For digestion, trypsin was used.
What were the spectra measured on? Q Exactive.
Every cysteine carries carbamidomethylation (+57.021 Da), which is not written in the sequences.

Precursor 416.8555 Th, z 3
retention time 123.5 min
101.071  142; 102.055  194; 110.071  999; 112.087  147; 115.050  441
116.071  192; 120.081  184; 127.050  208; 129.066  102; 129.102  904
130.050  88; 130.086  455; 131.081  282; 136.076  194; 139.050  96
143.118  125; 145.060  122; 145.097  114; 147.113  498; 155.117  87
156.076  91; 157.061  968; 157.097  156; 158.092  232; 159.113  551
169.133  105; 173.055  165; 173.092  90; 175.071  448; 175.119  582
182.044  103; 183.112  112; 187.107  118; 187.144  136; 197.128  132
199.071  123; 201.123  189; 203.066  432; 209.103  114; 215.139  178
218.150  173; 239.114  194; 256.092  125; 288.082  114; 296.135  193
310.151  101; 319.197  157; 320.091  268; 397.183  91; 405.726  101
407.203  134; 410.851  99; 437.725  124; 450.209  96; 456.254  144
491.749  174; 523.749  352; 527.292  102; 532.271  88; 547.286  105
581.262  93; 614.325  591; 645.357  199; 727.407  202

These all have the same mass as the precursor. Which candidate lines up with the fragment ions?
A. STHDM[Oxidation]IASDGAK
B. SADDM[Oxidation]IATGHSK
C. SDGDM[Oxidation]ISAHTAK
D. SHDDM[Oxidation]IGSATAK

C. Count the b and y ions that match: 3 for A, 2 for B, 11 for C and 4 for D.

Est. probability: 99%
Marked peaks: 147.113: y1, 218.150: y2, 319.197: y3, 456.254: y4, 527.292: y5, 614.325: y6, 727.407: y7, 437.725: y8++, 523.749: y10++, 581.262: y11++, 203.066: b2, 129.102: y1-H2O, 130.086: y1-NH3, 201.123: y2-NH3, 405.726: y8-CH4SO++, 491.749: y10-CH4SO++, 175.071: a2, 410.851: prec-H2O+++, 288.082: internal DGD, 296.135: internal SAH, 310.151: internal AHT, 320.091: internal GDM[Oxidation], 397.183: internal SAHT, 110.071: H immonium